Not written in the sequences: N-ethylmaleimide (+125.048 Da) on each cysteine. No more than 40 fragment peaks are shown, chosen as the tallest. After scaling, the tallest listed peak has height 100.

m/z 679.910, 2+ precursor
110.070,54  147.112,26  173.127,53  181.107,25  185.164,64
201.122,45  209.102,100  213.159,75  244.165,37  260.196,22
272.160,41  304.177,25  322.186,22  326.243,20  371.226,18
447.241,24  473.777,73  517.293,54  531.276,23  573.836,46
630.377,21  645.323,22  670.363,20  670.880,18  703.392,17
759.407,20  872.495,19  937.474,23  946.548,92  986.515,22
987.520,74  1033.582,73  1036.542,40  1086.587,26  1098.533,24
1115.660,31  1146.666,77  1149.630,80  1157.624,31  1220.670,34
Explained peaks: 147.112 -> y1 +K; 244.165 -> y2 +P; 946.548 -> y8; 473.777 -> y8++; 1033.582 -> y9 +S; 517.293 -> y9++; 1146.666 -> y10 +L; 573.836 -> y10++; 630.377 -> y11++ +L; 213.159 -> b2 +VL; 326.243 -> b3 +L; 1115.660 -> b10; 185.164 -> a2; 173.127 -> int LS-CO; 201.122 -> int LS; 703.392 -> int PNLHQL; 110.070 -> immonium H
ID: VLLSPNLHQLPK
P(correct): 99%
Alternatives: none in contention
PTMs: none
Calculated mass: 1357.8082 Da
Matched intensity: 53%
Bonds covered: 6 of 11
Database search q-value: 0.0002

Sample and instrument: Organisms in this study: Yarrowia lipolytica and Rhodotorula toruloides. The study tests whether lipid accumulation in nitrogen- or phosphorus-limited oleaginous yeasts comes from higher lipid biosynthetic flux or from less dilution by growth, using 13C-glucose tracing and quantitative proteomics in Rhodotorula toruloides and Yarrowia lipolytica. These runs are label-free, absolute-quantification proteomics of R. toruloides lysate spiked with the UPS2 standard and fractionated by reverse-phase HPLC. Recorded for this sample: strain: IFO0880; material: cells; method: label-free data-dependent acquisition, Orbitrap Fusion Lumos. Enzyme: trypsin. Fragmentation type: HCD.